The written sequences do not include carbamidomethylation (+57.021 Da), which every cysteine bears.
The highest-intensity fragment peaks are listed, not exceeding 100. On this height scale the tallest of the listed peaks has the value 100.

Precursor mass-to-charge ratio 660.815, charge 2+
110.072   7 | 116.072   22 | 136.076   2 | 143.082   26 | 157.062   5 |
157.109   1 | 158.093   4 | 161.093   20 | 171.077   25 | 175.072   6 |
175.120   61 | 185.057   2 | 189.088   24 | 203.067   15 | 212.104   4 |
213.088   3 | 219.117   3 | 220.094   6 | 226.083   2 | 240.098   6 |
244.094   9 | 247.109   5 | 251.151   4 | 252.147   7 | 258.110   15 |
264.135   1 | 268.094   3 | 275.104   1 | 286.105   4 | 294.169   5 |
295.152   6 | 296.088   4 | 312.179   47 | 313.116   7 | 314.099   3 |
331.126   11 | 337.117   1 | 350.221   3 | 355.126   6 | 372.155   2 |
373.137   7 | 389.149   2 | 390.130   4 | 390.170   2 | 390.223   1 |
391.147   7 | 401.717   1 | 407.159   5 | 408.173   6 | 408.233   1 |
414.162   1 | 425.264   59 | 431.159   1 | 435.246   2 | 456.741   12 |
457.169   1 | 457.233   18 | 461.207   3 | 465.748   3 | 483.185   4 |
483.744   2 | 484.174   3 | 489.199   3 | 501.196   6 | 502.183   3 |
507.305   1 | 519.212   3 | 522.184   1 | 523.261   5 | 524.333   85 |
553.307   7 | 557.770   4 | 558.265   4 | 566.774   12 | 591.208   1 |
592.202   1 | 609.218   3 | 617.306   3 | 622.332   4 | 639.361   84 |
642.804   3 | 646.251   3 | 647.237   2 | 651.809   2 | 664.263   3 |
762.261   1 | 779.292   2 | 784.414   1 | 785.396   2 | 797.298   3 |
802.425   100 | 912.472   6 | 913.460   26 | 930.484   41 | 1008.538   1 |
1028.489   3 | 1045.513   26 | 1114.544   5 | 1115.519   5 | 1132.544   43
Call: STSDQYDVLHR
Estimated probability: 0.99
Molecular formula: C55H85N17O21
Calculated mass: 1319.6106 Da
Matched intensity: 83%
Cleavages seen: 10 of 10
Protein: Integrin beta-1-binding protein 1 (ITGB1BP1, O14713)
Protein positions: 122-132
Species: Homo sapiens
Neutral mass: 1319.615 Da
Peaks accounted for: 802.43 (y6); 524.33 (y4); 639.36 (y5); 175.12 (y1); 425.26 (y3); 312.18 (y2); 1132.54 (y9); 930.48 (y7); 1045.51 (y8); 913.46 (y7-NH3); 171.08 (b2-H2O); 189.09 (b2); 161.09 (a2); 457.23 (y7-NH3²⁺); 258.11 (b3-H2O); 203.07 (int(SD)); 566.77 (y9²⁺); 456.74 (y7-H2O²⁺); 331.13 (int(SDQ)); 244.09 (int(DQ)); 391.15 (b4); 373.14 (b4-H2O); 313.12 (int(SDQ-H2O)); 110.07 (immonium H); 912.47 (y7-H2O); 295.15 (y2-NH3); 175.07 (int(SD-CO)); 501.20 (b5-H2O); 294.17 (y2-H2O); 1114.54 (y9-H2O); 407.16 (int(DQY)); 1115.52 (y9-NH3); 523.26 (y8²⁺); 251.15 (int(LH)); 557.77 (y9-H2O²⁺); 158.09 (y1-NH3); 558.27 (y9-NH3²⁺); 622.33 (y5-NH3); 617.31 (y10²⁺); 664.26 (b6-H2O); 1028.49 (y8-NH3); 797.30 (b7); 350.22 (int(VLH)); 519.21 (b5); 465.75 (y7²⁺); 502.18 (b5-NH3); 779.29 (b7-H2O); 136.08 (immonium Y); 185.06 (int(SD-H2O)); 651.81 (prec-H2O²⁺); 785.40 (y6-NH3); 507.31 (y4-NH3); 157.11 (y1-H2O); 522.18 (int(DQYD)); 784.41 (y6-H2O); 408.23 (y3-NH3); 401.72 (y6²⁺)

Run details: Species of origin: Homo sapiens. Method used for fragmentation: HCD.